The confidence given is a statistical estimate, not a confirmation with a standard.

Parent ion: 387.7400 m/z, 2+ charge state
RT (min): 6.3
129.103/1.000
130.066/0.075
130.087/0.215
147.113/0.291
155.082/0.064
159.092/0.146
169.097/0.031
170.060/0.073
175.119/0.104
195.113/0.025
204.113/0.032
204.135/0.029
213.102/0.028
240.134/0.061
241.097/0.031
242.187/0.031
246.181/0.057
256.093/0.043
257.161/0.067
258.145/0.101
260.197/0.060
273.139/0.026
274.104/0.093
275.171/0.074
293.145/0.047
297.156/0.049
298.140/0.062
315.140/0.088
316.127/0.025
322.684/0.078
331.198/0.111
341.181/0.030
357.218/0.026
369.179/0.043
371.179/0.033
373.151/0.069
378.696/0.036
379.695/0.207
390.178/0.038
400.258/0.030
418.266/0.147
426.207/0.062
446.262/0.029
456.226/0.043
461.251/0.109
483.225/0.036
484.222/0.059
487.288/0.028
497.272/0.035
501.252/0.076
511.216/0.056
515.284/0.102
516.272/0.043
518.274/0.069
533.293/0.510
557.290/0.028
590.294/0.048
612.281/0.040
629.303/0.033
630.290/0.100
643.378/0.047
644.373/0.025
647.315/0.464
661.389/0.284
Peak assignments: 147.113 y1, 260.197 y2, 418.266 y4, 533.293 y5, 661.389 y6, 331.198 y6^2+, 242.187 b2, 357.218 b3, 515.284 b5, 258.145 b5^2+, 129.103 y1-H2O, 130.087 y1-NH3, 400.258 y4-H2O, 516.272 y5-NH3, 643.378 y6-H2O, 322.684 y6-NH3^2+, 497.272 b5-H2O, 487.288 a5, 256.093 int. N[Deamidated]GT-H2O, 274.104 int. N[Deamidated]GT
Best candidate: IKN[Deamidated]GTIK (98%)
Modified residues: deamidation on N3
Calculated mass: 773.4647 Da
Precursor error: +1.0 ppm
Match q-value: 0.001
Observed mass: 773.465 Da

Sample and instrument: The biological source of the sample is Moorella thermoacetica ATCC 39073. Experimental condition: strain: ATCC 39073. The proteins underwent trypsin digestion. Precursors were fragmented using HCD; instrument: Orbitrap Fusion Lumos.